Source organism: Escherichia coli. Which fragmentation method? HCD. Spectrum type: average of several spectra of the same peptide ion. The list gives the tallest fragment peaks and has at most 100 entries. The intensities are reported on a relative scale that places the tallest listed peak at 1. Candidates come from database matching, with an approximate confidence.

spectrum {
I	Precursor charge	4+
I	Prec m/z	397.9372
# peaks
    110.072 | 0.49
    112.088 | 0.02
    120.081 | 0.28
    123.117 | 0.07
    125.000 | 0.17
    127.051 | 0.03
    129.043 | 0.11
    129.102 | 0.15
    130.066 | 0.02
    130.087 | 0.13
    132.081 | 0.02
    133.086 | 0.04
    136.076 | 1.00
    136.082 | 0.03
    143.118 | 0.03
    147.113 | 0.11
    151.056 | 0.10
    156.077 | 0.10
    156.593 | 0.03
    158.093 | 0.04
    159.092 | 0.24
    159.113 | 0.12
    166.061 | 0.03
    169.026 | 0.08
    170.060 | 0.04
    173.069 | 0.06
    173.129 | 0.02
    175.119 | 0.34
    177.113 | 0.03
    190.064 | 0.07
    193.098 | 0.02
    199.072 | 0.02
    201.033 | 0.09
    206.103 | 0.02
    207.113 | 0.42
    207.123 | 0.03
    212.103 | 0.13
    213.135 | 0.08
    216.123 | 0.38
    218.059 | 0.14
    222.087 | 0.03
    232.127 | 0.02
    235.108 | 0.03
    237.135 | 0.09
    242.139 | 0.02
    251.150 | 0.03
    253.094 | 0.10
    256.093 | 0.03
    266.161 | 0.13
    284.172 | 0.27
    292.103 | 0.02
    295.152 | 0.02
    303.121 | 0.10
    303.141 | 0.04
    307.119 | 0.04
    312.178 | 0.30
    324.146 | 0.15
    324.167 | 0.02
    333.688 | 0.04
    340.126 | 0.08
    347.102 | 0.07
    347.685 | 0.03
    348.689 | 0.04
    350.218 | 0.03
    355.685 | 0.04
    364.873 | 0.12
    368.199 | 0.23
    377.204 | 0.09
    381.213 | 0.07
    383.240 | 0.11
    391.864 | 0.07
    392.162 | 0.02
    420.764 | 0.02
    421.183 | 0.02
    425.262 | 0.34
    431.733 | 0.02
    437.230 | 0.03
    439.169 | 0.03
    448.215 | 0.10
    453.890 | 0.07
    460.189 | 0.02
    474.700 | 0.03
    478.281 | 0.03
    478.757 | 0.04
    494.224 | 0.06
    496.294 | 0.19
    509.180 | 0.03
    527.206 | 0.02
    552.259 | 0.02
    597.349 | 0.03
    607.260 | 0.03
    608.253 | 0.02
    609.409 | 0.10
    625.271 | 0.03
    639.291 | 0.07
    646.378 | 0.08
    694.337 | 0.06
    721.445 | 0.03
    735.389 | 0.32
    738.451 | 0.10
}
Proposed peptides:
* LWHDSVSS(ph)TALHR (prob. 0.65)
* LWHDSVS(ph)STALHR (prob. 0.30)
Too few site-determining ions to place the modification firmly.
Fragment ions, assuming the first: 110.072 is Imm-H; 112.088 is Imm-R-17; 156.593 is y2^2; 158.093 is y1-17; 159.092 is Imm-W; 175.119 is y1; 213.135 is y3^2; 295.152 is y2-17; 312.178 is y2; 333.688 is y6-98^2; 340.126 is internal HDS; 377.204 is y7-98^2; 425.262 is y3; 437.230 is b3; 439.169 is internal WHD; 496.294 is y4; 552.259 is b4; 597.349 is y5; 639.291 is b5